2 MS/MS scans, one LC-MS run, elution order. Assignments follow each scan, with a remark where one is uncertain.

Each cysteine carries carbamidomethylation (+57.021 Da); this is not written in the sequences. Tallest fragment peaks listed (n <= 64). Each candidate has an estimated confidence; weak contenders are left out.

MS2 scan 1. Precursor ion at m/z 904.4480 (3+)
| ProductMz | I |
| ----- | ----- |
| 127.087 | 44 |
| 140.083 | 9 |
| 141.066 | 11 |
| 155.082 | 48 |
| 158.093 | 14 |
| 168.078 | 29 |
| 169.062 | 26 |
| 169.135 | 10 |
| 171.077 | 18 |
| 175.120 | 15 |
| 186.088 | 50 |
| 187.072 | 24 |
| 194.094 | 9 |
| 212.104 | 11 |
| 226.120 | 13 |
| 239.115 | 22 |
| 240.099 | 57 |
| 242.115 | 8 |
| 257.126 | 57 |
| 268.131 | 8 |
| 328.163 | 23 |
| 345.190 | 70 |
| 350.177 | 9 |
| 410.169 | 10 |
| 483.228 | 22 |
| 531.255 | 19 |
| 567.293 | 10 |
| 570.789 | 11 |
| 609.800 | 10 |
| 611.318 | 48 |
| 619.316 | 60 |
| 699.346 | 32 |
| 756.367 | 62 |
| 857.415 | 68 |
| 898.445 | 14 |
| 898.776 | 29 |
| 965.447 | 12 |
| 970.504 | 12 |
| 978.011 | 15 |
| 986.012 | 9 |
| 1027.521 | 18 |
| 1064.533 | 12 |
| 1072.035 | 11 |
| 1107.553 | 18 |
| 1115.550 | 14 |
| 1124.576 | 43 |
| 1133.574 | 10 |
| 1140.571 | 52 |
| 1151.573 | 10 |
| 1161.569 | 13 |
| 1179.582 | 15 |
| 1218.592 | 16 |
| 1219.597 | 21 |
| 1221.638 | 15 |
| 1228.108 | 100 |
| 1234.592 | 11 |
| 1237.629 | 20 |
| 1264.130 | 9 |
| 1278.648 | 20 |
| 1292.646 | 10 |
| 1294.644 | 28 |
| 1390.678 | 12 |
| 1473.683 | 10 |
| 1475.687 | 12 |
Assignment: QGAPGASGDRGPP[+15.9949]GPVGPP[+15.9949]GLTGPAGEP[+15.9949]GR
Confidence: low, 55%
Alternative assignments: other (low, 45%)
Interpreted peaks: internal PG-CO at 127.09, internal PG at 155.08, a2 at 158.09, b2-H2O at 168.08, b2-NH3 at 169.06, internal P[+15.9949]G at 171.08, y1 at 175.12, b2 at 186.09, internal GE at 187.07, internal GAP at 226.12, b3-H2O at 239.12, b3-NH3 at 240.10, b3 at 257.13, internal GPP[+15.9949] at 268.13, y3-NH3 at 328.16, y3 at 345.19, y7^2 at 350.18, y5 at 531.26, y12^2 at 570.79, y13^2 at 619.32, y7 at 699.35, y8 at 756.37, y9 at 857.42, parent-H2O^3 at 898.45, parent-NH3^3 at 898.78, y10 at 970.50, y21^2 at 986.01, y11 at 1027.52, y23^2 at 1072.04, y24^2 at 1115.55, y12 at 1140.57, y26^2 at 1179.58, y27^2 at 1228.11, y13 at 1237.63, y14 at 1294.64

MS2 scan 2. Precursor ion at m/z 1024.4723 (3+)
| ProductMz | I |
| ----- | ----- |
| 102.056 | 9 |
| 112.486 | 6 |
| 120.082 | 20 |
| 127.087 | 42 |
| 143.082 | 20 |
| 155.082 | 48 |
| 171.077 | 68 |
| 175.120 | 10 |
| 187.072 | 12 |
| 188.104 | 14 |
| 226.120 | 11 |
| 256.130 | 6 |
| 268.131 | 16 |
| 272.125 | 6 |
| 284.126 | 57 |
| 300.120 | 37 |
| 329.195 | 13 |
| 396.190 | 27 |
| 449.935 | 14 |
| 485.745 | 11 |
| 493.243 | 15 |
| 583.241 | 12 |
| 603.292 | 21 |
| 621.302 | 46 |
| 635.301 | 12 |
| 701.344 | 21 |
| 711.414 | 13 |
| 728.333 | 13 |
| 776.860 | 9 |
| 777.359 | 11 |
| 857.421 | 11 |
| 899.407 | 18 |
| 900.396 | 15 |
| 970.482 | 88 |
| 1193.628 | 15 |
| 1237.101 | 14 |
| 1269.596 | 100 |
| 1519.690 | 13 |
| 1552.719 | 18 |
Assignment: GPP[+15.9949]GPAGAP[+15.9949]GPQGFQGNPGEP[+15.9949]GEP[+15.9949]GVSGPMGPR
Confidence: very low, 35%
Alternative assignments: other (medium, 65%)
Interpreted peaks: imm(E) at 102.06, imm(F) at 120.08, a2 at 127.09, internal P[+15.9949]G-CO at 143.08, b2 at 155.08, internal P[+15.9949]G at 171.08, y1 at 175.12, internal GE at 187.07, internal PQ at 226.12, b3 at 268.13, internal PGE at 284.13, internal GEP[+15.9949] at 300.12, y3 at 329.20, internal P[+15.9949]GPQ at 396.19, y10^2 at 485.75, b6 at 493.24, internal PGEP[+15.9949]GE at 583.24, b8-H2O at 603.29, b8 at 621.30, y13^2 at 635.30, y7 at 701.34, y15^2 at 728.33, y16^2 at 776.86, y16^2 M+1 at 777.36, y10 at 970.48, y13 at 1269.60, b17 at 1519.69, y16 at 1552.72

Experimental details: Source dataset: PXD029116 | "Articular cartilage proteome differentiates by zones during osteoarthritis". The biological source of the sample is Homo sapiens. Sample details: material: articular cartilage; extract: deep zone. Digest: trypsin. Data were collected on Q Exactive.